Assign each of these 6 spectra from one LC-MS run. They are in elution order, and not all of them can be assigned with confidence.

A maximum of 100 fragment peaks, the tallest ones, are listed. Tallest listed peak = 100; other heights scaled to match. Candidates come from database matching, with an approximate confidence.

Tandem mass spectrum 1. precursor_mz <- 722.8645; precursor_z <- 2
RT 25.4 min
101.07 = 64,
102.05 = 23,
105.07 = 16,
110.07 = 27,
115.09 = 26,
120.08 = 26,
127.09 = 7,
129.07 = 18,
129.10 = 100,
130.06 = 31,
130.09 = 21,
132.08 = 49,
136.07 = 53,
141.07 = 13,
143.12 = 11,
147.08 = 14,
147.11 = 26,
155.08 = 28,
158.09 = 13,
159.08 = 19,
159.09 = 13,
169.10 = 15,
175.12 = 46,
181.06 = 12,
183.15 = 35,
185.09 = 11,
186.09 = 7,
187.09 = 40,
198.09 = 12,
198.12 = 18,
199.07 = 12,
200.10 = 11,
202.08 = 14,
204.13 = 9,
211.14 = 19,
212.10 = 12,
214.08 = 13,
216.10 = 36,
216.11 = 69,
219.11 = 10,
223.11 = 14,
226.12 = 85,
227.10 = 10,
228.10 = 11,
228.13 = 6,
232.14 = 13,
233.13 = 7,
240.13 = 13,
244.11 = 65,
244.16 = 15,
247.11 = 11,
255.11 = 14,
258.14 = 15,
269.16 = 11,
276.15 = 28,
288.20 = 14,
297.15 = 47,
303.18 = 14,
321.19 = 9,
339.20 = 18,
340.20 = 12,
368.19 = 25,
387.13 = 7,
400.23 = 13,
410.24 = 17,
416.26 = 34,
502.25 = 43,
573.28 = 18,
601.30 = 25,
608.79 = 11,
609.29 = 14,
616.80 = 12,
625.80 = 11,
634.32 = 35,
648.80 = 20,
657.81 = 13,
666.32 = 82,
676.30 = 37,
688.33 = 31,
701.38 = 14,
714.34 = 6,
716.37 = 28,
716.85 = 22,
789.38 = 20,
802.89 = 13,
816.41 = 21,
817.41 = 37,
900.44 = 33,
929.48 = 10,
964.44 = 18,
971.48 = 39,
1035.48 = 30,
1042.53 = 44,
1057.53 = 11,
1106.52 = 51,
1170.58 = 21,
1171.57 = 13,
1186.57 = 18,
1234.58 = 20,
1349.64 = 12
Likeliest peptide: unidentified

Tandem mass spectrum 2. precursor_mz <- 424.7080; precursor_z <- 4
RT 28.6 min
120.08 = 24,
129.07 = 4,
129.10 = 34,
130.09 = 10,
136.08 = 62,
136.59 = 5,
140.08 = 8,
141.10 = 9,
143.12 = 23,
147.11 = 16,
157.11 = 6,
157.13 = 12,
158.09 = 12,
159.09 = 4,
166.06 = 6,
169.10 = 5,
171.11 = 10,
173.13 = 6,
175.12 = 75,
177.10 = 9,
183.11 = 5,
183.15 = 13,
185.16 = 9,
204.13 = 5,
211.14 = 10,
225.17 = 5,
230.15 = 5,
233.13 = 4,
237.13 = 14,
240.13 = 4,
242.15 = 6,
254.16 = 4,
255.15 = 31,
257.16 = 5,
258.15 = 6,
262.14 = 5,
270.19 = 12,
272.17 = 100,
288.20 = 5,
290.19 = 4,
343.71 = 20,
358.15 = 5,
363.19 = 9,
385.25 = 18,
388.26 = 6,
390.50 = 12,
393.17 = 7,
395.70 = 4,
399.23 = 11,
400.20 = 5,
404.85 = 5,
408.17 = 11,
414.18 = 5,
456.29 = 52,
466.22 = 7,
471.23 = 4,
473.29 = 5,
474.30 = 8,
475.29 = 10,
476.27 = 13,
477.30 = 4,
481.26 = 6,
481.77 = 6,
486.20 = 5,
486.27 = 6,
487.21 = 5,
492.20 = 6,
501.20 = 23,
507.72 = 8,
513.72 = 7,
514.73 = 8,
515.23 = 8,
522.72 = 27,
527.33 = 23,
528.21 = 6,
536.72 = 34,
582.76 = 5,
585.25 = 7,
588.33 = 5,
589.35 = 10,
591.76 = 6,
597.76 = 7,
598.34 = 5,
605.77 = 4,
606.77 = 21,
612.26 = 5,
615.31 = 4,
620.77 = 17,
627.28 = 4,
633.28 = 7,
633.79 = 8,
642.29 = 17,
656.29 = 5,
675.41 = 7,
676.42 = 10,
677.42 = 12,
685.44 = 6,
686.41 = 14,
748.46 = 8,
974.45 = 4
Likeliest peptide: RIESYQEGAPAAIPR plus a calcium ion in place of two protons (+37.947 Da), site not determined
ID confidence: 0.90
Protein: Carbonic anhydrase (CA, Q945G8)
Peak identities:
272.17 y2
175.12 y1
136.08 Y immonium
456.29 y4
536.72 b9++
255.15 y2-NH3
527.33 y5
501.20 b8++
385.25 y3
620.77 b11++
183.15 internal-IP-CO
270.19 b2
158.09 y1-NH3
399.23 b3
211.14 internal-IP
141.10 internal-AP-CO
585.25 b10++
157.11 y1-H2O
486.27 b4
492.20 b8-H2O++
528.21 b9-NH3++
656.29 b12++
169.10 internal-AP
612.26 b11-NH3++
136.59 y2++
240.13 internal-APA
254.16 y2-H2O
129.07 internal-GA

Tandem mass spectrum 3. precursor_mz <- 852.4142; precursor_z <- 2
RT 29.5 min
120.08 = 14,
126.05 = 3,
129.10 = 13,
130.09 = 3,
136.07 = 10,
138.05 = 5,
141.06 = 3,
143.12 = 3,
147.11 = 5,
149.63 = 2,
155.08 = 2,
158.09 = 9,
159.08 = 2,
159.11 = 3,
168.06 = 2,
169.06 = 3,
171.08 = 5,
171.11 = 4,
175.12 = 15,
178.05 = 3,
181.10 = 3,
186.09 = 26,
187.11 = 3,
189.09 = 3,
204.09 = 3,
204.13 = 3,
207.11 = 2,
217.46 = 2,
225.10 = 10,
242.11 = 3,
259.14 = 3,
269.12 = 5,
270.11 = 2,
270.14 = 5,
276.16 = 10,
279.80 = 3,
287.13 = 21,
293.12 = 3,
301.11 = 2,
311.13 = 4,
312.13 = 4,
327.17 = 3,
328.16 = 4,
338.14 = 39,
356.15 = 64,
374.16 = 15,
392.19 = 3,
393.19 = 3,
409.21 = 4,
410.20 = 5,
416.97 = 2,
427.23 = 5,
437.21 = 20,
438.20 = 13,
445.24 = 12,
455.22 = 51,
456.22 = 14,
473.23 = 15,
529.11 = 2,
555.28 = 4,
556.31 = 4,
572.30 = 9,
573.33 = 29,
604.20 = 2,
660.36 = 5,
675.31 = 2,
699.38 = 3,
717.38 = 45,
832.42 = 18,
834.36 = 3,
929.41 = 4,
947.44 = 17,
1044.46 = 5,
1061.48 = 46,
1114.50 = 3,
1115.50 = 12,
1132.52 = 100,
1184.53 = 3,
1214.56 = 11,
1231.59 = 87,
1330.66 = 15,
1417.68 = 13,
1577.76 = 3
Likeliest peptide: [Carbamidomethyl]-AGTSVVANDDGSPSLTR
ID confidence: 0.70
Peak identities:
1132.52 y11
1231.59 y12
356.15 b4-H2O
455.22 b5-H2O
1061.48 y10
717.38 y7
573.33 y5
186.09 b2
287.13 b3
832.42 y8
947.44 y9
374.16 b4
175.12 y1
1330.66 y13
473.23 b5
1417.68 y14
445.24 a5
1115.50 y11-NH3
1214.56 y12-NH3
276.16 y2
158.09 a2
572.30 b6
269.12 b3-H2O
171.08 internal-TS-H2O
660.36 y6
1044.46 b11
556.31 y5-NH3
171.11 internal-VA
242.11 internal-GSP
187.11 internal-SV
1114.50 y11-H2O
189.09 internal-TS
259.14 a3
141.06 internal-GT-H2O
143.12 internal-VA-CO
159.11 internal-SV-CO
699.38 y7-H2O
301.11 internal-AND
159.08 internal-GT

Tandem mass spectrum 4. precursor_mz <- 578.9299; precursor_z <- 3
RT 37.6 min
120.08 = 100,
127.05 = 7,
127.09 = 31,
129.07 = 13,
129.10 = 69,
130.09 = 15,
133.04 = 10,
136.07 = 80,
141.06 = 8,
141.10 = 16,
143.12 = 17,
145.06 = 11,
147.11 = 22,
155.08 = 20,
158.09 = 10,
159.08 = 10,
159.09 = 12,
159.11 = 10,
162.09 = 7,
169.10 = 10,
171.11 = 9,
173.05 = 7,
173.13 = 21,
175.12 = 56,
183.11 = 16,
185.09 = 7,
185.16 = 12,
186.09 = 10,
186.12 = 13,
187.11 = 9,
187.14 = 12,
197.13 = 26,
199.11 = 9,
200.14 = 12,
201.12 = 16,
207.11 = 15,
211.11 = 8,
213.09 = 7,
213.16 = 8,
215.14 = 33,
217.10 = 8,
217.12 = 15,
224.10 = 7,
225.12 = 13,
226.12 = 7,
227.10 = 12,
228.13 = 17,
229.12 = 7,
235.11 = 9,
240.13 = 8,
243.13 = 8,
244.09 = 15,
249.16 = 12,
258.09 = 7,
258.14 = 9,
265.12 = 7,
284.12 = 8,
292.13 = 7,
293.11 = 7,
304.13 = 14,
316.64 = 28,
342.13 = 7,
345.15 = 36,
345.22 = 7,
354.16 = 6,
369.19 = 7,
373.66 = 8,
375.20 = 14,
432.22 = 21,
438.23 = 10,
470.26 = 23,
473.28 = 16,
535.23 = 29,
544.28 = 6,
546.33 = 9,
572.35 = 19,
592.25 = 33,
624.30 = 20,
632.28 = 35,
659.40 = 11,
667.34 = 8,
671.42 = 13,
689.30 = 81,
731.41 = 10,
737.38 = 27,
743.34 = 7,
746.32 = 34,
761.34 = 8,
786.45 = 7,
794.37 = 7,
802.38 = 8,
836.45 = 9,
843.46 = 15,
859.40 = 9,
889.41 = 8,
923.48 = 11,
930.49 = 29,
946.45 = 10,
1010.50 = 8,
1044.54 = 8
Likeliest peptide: [Carbamidomethyl]-DGPEDKFSLGPC[Carbamidomethyl]AER
ID confidence: 0.35
Not ruled out: DGPE[Carbamidomethyl]DKFSLGPC[Carbamidomethyl]AER [0.10]; DGPED[Carbamidomethyl]KFSLGPC[Carbamidomethyl]AER [0.10]; DGPEDKFSLGPC[Carbamidomethyl]AE[Carbamidomethyl]R [0.05]
Peak identities, assuming the first:
120.08 F immonium
689.30 y6
175.12 y1
345.15 y6++
632.28 y5
535.23 y4
316.64 y5++
375.20 y3
145.06 a1
133.04 C(cam) immonium
158.09 y1-NH3
258.14 internal-SLG
802.38 y7
889.41 y8
240.13 internal-SLG-H2O
284.12 internal-GPE
173.05 b1
342.13 internal-PED

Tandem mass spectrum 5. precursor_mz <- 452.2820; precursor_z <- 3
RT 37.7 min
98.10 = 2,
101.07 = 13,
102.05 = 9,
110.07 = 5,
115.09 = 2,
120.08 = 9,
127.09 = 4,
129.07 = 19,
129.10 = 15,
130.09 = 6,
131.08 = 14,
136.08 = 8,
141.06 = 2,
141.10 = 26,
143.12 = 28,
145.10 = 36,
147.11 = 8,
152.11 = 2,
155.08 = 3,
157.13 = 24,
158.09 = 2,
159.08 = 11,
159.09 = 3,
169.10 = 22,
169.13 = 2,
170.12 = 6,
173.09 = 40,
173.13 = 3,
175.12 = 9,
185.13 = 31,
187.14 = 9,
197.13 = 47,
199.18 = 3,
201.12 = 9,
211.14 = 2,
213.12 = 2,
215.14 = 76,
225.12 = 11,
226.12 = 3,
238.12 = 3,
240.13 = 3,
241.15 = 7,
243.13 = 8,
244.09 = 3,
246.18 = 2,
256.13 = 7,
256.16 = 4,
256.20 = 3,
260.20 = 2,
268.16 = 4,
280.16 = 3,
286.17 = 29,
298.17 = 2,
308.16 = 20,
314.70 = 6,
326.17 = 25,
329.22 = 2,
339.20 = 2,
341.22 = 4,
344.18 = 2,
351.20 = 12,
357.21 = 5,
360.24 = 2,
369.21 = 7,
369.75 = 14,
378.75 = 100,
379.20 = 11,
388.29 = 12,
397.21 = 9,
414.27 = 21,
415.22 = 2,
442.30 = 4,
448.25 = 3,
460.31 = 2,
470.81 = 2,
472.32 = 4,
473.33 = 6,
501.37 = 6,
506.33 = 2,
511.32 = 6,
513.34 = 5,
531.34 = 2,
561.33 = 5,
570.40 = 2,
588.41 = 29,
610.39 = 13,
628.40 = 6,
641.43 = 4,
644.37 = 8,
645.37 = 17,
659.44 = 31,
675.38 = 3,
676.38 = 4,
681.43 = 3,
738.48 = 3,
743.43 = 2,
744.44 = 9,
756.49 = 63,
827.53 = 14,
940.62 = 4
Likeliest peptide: EITALAPASIK[Methyl]VK
ID confidence: 0.90
Chemical formula: C62H111N15O18 | Monoisotopic mass: 1353.8232 Da | Matched intensity: 70%
Peak identities:
378.75 y7++
215.14 a2
756.49 y7
173.09 internal-TA
145.10 internal-TA-CO
659.44 y6
185.13 internal-AL
588.41 y5
286.17 internal-ITA
141.10 internal-AP-CO
326.17 b3-H2O
157.13 internal-AL-CO
169.10 internal-AP
414.27 y8++
129.10 y1-H2O
131.08 internal-AS-CO
827.53 y8
369.75 y7-H2O++
610.39 internal-PASIK[Methyl]V
388.29 y3
159.08 internal-AS
225.12 b2-H2O
201.12 internal-SI
102.05 a1
397.21 b4-H2O
243.13 b2
147.11 y1
369.21 internal-PASI
256.13 internal-PAS
501.37 y4
511.32 internal-PASIK[Methyl]
130.09 y1-NH3
357.21 internal-TALA
940.62 y9
268.16 internal-ITA-H2O
256.16 internal-ALA
442.30 internal-SIK[Methyl]V
641.43 y6-H2O
238.12 internal-PAS-H2O
240.13 internal-APA
173.13 internal-SI-CO
738.48 y7-H2O
155.08 internal-TA-H2O
256.20 internal-IK[Methyl]
570.40 y5-H2O
415.22 b4
141.06 internal-AS-H2O
470.81 y9++
344.18 b3
246.18 y2
506.33 y10++

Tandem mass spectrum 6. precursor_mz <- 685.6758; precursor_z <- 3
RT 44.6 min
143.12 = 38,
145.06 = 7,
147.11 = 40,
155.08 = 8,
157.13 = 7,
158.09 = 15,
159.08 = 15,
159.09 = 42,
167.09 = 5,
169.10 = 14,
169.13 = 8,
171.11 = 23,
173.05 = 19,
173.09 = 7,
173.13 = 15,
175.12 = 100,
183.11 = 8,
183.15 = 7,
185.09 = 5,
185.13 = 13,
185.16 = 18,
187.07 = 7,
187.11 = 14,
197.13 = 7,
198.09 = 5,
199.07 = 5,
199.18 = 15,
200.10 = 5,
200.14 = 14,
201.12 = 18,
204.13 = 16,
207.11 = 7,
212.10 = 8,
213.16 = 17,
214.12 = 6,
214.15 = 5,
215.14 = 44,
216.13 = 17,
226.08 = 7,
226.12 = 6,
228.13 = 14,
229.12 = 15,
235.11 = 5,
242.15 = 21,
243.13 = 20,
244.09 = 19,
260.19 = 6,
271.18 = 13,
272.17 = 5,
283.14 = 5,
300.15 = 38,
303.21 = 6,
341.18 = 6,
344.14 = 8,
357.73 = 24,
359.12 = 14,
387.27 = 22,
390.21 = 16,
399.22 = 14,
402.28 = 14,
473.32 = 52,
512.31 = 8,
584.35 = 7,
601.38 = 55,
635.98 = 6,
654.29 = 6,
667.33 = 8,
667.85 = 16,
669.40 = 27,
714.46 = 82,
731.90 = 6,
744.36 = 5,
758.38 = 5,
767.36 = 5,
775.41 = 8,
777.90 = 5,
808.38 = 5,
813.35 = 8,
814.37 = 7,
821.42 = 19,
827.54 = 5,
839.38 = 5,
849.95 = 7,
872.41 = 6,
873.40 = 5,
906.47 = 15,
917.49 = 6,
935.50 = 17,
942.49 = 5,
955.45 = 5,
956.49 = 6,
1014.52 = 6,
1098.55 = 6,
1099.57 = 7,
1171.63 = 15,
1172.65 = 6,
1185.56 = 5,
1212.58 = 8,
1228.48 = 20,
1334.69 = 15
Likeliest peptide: GDADFSKYGDDGILQAVK[Formyl]K
ID confidence: 0.75
Not ruled out: GDADFSKYGDDGILQAVKK[Formyl] [0.10]
Protein: Iron starvation induced protein (ISIP2A, B7FYL2)
Peak identities, assuming the first:
714.46 y6
601.38 y5
473.32 y4
147.11 y1
357.73 y6++
1228.48 b12
244.09 b3
173.05 b2
667.85 y12++
1334.69 y12
906.47 y16++
1171.63 y11
399.22 internal-DGIL
359.12 b4
775.41 y14++
145.06 a2
226.08 b3-H2O
731.90 y13++
827.54 y7

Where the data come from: organism=Phaeodactylum tricornutum. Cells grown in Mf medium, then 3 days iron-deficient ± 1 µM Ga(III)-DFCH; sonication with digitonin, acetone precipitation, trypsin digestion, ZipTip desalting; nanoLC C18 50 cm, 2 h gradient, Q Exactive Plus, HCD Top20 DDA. Proteins were subjected to digestion with trypsin. The data come from Q Exactive Plus.